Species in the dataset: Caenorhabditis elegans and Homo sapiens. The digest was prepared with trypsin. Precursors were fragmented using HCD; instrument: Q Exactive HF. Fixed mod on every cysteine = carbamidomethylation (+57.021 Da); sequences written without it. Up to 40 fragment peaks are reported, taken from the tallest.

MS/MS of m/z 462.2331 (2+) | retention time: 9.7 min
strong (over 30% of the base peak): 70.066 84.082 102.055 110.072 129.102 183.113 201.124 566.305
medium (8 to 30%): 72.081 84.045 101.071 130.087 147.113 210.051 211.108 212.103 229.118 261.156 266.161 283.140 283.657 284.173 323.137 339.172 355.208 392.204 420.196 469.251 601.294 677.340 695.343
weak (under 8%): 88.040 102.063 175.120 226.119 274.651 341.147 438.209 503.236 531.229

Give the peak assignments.
147.113 [y(1) +K], 284.173 [y(2) +H], 355.208 [y(3) +A], 469.251 [y(4) +N], 566.305 [y(5) +P], 283.657 [y(5)++], 695.343 [y(6) +E], 229.118 [b(2) +EV], 129.102 [y(1)-H2O], 130.087 [y(1)-NH3], 266.161 [y(2)-H2O], 677.340 [y(6)-H2O], 339.172 [y(6)-H2O++], 211.108 [b(2)-H2O], 102.055 [a(1)], 201.124 [a(2)], 212.103 [int(PN)], 283.140 [int(PNA)], 323.137 [int(EPN-H2O)], 341.147 [int(EPN)], 420.196 [int(PNAH)], 70.066 [immonium P], 72.081 [immonium V], 84.045 [immonium E-H2O], 84.082 [immonium K-NH3], 110.072 [immonium H]

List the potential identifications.
1. EVEPNAHK	99%

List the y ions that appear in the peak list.
y1, y2, y3, y4, y5 and y6.

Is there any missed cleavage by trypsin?
No, none.

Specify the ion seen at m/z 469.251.
m/z 469.251 = y(4); the last 4 residues (NAHK), charge 1+.

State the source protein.
STI1 domain-containing protein (hip-1, G5EE04, Caenorhabditis elegans), residues 224 to 231.